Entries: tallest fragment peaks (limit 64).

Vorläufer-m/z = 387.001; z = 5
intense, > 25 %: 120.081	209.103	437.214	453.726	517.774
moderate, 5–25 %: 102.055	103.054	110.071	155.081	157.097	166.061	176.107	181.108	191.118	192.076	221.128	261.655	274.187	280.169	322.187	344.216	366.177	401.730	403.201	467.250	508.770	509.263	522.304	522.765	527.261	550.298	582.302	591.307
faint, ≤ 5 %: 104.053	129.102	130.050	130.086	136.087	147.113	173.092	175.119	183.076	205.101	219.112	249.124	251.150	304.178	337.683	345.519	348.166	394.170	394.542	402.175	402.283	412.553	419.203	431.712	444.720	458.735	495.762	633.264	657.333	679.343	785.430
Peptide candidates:
1. AHLDIEAFTMDREVRK | 99%
Modifications: none | Formula: C83H135N25O26S | Share of listed intensity explained: 71% | Source protein: Argininosuccinate synthase (ASS1, P00966) | Stretches of unproven order: A1-H2, R12-E13, V14-R15
Marked peaks:
mz,ion
147.113,y1
402.283,y3
344.216,y5^2
401.730,y6^2
467.250,y7^2
517.774,y8^2
345.519,y8^3
591.307,y9^2
394.542,y9^3
209.103,b2
322.187,b3
437.214,b4
219.112,b4^2
550.298,b5
679.343,b6
129.102,y1-18
130.086,y1-17
785.430,y6-17
458.735,y7-17^2
508.770,y8-18^2
509.263,y8-17^2
582.302,y9-18^2
304.178,b3-18
419.203,b4-18
181.108,a2
522.304,a5
221.128,int(FT-28)
249.124,int(FT)
251.150,int(HL)
366.177,int(HLD)
102.055,Imm-E
104.053,Imm-M
110.071,Imm-H
120.081,Imm-F

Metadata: The sample under study is from Homo sapiens. Sample conditions: method: Q Exactive, LC-MS/MS. MS2 fragmentation method: HCD.